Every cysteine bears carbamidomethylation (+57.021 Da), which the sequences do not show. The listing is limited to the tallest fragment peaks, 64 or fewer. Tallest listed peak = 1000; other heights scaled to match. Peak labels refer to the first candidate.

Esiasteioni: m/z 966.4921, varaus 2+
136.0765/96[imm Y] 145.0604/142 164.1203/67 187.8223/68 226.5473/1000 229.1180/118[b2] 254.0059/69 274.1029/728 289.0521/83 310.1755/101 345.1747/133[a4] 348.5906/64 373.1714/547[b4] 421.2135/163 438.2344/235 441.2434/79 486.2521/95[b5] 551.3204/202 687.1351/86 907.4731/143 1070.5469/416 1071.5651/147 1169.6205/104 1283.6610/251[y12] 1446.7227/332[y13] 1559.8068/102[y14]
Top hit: IDSGLYLGSGYFTAIQNL
Match confidence: 60%
Lower-ranked matches: other, probability 40%

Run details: Proteins were subjected to digestion with trypsin. Spectra from Orbitrap Exploris 480.